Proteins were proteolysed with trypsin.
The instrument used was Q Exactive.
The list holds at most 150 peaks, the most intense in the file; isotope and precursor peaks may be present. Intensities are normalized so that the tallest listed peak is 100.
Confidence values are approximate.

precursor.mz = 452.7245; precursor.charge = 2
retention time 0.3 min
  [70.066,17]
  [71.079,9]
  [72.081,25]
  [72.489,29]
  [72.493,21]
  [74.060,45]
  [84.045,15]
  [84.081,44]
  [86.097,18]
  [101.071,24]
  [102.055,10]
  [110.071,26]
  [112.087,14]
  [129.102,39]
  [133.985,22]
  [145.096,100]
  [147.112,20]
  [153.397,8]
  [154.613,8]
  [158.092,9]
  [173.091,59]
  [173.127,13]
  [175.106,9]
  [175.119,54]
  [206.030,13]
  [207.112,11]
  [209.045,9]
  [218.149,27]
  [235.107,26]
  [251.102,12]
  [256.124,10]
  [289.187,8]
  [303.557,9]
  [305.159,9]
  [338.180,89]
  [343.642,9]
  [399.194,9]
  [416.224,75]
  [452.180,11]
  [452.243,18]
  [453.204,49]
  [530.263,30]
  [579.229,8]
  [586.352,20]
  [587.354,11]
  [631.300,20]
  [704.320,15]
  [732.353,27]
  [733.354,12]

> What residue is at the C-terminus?
Residue: arginine (R).

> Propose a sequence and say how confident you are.
TATTNPSGR
Certainty: 95%

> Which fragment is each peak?
70.066 = imm P, 74.060 = a_1, 112.087 = imm R-NH3, 145.096 = a_2, 158.092 = y_1-NH3, 173.091 = b_2, 175.119 = y_1, 256.124 = b_3-H2O, 399.194 = y_4-NH3, 416.224 = y_4, 530.263 = y_5, 631.300 = y_6, 732.353 = y_7, 733.354 = y_7 isotope

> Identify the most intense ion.
Peak at m/z 145.096, assigned a_2: the first 2 residues (TA), charge 1+, minus CO.

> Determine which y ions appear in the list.
y1, y4, y5, y6 and y7.

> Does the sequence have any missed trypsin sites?
Missed sites: 0.